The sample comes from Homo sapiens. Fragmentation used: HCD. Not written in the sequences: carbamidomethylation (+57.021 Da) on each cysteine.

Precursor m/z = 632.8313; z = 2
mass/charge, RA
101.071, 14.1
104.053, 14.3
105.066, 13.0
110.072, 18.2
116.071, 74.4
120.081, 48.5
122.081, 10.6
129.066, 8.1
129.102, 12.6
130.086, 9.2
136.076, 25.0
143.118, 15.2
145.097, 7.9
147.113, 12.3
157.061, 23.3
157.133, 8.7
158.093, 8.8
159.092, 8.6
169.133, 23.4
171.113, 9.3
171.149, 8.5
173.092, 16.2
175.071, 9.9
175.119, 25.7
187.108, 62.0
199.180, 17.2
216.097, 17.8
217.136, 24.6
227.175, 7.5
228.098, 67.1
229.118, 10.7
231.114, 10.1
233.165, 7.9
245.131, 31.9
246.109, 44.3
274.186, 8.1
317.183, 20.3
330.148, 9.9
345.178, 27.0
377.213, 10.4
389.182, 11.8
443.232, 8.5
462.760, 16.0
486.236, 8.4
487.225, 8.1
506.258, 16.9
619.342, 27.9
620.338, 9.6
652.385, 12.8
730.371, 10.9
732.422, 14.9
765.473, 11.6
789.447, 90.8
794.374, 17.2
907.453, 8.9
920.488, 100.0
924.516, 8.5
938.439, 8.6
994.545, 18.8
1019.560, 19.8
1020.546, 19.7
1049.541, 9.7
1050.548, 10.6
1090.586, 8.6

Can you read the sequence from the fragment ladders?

From precursor m/z 632.8313 and charge 2+, the neutral mass comes to 1263.648 Da.

Reading the y ions from the C-terminus, with water plus a proton (19.018) as the start:
y1 175.119: +156.101 = R
y3 377.213: +202.094 = a gap that fits A + M, or T + T (order open)
y4 506.258: +129.045 = E
y5 619.342: +113.084 = L/I
y6 732.422: +113.080 = L/I
y7 789.447: +57.025 = G
y8 920.488: +131.041 = M
y9 1019.560: +99.072 = V
y10 1090.586: +71.026 = A
Difference between MH+ and the last y ion: 174.07 = maybe S + S

b ions: N-terminus first, starting mass one proton (1.007):
b2 175.071: +174.064 = maybe S + S
b3 246.109: +71.038 = A
b4 345.178: +99.069 = V

These steps get as far as [gap 174.064]AVMGLLE[gap 202.094]R, leaving the gaps open. L stands for leucine or isoleucine, which have the same mass.

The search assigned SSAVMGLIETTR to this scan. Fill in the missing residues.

174.064 Da is SS, whose residues add up to 174.064.
202.094 Da is TT, whose residues add up to 202.095.
The peptide's calculated mass is 1263.649 Da.

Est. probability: 0.99
Peak annotations:
m/z 920.488: y8
m/z 789.447: y7
m/z 228.098: b3-H2O
m/z 246.109: b3
m/z 619.342: y5
m/z 345.178: b4
m/z 175.119: y1
m/z 157.061: b2-H2O
m/z 317.183: a4
m/z 1019.560: y9
m/z 506.258: y4
m/z 732.422: y6
m/z 104.053: imm. M
m/z 377.213: y3
m/z 175.071: b2
m/z 158.093: y1-NH3
m/z 1090.586: y10